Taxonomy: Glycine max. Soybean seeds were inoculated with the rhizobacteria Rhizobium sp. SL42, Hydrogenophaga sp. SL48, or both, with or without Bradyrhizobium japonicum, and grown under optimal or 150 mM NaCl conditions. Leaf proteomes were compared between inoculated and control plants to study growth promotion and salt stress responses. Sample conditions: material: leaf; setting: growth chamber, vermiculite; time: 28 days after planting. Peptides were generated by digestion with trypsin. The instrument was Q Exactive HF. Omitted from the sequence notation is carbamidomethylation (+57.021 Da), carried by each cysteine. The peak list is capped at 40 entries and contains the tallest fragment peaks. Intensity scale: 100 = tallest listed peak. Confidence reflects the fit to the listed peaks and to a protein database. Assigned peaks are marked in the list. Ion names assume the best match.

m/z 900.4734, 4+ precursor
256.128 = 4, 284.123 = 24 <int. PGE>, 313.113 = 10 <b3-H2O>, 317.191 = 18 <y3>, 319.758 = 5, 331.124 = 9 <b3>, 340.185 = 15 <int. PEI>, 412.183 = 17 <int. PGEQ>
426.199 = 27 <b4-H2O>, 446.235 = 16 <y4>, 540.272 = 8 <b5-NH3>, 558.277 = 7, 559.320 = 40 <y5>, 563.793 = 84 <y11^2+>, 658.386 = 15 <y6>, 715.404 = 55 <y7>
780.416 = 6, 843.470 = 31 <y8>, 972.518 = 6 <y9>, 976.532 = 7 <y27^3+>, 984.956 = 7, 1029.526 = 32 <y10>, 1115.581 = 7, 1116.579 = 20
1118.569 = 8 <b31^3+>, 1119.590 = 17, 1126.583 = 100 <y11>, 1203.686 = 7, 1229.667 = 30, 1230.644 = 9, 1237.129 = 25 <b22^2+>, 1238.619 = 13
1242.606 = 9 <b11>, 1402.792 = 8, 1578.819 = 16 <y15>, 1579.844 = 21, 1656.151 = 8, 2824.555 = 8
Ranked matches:
- NESLIDELKEALADVDHKPEIIPGEQGVIEAAR (strong)
Chemical formula: C156H256N42O55; Matched intensity: 77%; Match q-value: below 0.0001; Precursor neutral mass: 3597.864 Da; Order taken from the database: N1-S3, L4-D6, E7-A11, L12-K18, P19-I22, A32-R33